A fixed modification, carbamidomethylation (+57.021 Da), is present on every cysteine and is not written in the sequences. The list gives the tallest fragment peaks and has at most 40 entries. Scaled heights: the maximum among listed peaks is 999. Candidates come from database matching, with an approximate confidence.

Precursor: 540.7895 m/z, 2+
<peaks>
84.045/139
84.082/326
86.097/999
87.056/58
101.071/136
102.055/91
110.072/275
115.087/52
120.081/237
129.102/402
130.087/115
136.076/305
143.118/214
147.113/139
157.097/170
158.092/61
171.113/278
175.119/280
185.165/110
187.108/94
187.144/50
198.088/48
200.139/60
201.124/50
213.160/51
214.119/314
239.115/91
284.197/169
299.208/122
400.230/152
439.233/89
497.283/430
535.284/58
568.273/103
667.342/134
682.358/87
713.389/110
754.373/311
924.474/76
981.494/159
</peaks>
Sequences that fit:
1) VGGLSVETYR: 99%
Modified residues: none
Molecular formula: C47H77N13O16
Theoretical neutral mass: 1079.5611 Da
Precursor error: +3.1 ppm
Explained intensity: 60%
Backbone bonds with an ion: 8 of 9
From protein: Coatomer subunit delta (PANT1444_LOCUS1412, A0A7S0HCE8)
Matched peaks:
| m/z | ion |
|---|---|
| 175.119 | y1 +R |
| 439.233 | y3 +TY |
| 568.273 | y4 +E |
| 667.342 | y5 +V |
| 754.373 | y6 +S |
| 924.474 | y8 +GL |
| 981.494 | y9 +G |
| 157.097 | b2 +VG |
| 214.119 | b3 +G |
| 158.092 | y1-NH3 |
| 129.102 | a2 |
| 143.118 | internal GL-CO |
| 171.113 | internal GL |
| 187.108 | internal SV |
| 201.124 | internal LS |
| 84.045 | imm(E-H2O) |
| 86.097 | imm(L/I) |
| 102.055 | imm(E) |
| 136.076 | imm(Y) |

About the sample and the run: The analysed material came from Phaeocystis antarctica. The peptides result from digestion with trypsin. Instrument used: Q Exactive.